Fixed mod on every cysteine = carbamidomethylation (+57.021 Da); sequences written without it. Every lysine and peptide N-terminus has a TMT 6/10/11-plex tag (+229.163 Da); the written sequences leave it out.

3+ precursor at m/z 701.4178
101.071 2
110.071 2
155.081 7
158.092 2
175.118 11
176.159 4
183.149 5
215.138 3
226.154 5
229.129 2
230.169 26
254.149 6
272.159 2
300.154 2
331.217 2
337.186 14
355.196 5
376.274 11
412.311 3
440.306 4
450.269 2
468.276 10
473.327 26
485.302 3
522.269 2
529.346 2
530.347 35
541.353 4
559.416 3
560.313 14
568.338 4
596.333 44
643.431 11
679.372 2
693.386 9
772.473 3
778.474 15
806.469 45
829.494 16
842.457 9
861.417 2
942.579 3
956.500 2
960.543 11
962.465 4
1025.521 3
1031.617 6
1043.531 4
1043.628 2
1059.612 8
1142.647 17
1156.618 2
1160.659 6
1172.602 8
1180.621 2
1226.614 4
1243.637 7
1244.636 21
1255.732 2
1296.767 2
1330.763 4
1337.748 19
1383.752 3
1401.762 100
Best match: THQPLPGVTIGEIGPK, secure, 99%
Modifications: only the fixed ones | Chemical formula: C90[13C]8H162N22[15N]2O26 | Theoretical neutral mass: 2101.2301 Da | Precursor error: +0.7 ppm | Explained intensity: 56% | Bonds covered: 14 of 15 | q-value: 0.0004 | Protein match: Acyl-coenzyme A oxidase (NEMVEDRAFT_v1g170851, A7SI32) | Protein positions: 212-227 | Protein's organism: Nematostella vectensis
Peaks accounted for: 376.274 y_1, 473.327 y_2, 530.347 y_3, 643.431 y_4, 772.473 y_5, 829.494 y_6, 942.579 y_7, 1043.628 y_8, 1296.767 y_11, 331.217 b_1, 468.276 b_2, 596.333 b_3, 693.386 b_4, 806.469 b_5, 960.543 b_7, 1059.612 b_8, 1160.659 b_9, 1330.763 b_11, 450.269 b_2-18, 1142.647 b_9-18, 1255.732 b_10-18, 568.338 a_3, 778.474 a_5, 1031.617 a_8, 155.081 int. PG, 215.138 int. TI, 254.149 int. PGV, 272.159 int. TIG, 300.154 int. IGE, 355.196 int. PGVT, 101.071 imm(Q), 110.071 imm(H), 230.169 whole tag

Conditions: Organism of origin: Nematostella vectensis. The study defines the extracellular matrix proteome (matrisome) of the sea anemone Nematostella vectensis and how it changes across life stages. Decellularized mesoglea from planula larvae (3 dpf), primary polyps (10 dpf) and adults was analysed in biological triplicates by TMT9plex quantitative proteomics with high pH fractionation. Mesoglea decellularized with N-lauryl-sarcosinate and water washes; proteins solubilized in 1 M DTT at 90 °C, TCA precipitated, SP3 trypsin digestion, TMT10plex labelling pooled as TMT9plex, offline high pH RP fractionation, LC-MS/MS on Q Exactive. The protease here was trypsin. The instrument was Q Exactive.